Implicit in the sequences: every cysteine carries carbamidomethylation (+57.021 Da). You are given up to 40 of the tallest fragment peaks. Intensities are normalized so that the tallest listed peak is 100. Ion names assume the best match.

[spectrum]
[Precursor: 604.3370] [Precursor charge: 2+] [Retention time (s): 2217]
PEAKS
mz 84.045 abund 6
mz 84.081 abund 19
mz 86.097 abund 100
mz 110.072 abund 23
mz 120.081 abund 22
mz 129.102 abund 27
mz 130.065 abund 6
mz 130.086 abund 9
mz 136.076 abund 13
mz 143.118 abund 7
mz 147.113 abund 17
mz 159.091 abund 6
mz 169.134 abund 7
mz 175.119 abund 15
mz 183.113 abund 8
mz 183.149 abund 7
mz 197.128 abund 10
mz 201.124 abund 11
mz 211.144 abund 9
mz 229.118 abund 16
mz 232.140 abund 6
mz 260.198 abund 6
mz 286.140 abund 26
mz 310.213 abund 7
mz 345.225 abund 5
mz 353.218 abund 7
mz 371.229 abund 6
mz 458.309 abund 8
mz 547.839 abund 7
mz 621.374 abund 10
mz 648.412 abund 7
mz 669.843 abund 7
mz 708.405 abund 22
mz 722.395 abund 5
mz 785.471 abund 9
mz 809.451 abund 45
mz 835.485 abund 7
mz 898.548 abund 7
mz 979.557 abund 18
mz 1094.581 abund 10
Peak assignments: y_1 +R 175.119 | y_2 +G 232.140 | y_3 +L 345.225 | y_4 +L 458.309 | y_5 +Y 621.374 | y_6 +S 708.405 | y_7 +T 809.451 | y_9 +GL 979.557 | y_10 +D 1094.581 | b_2 +LD 229.118 | b_3 +G 286.140 | a_2 201.124 | L/I immonium 86.097 | Y immonium 136.076
Proposed peptide: LDGLTSYLLGR
Confidence: confident, 99%
Calculated mass: 1206.6608 Da
Precursor error: -1.2 ppm
Explained intensity: 54%
Bonds covered: 10 of 10
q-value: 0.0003
Organism: Trichuris suis
Measured neutral mass: 1206.659 Da
Stretches of unproven order: none

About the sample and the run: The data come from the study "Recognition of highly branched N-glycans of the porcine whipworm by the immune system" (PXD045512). Material from Trichuris suis was analysed. Proteolysis was carried out with trypsin. Instrument of acquisition: Q Exactive.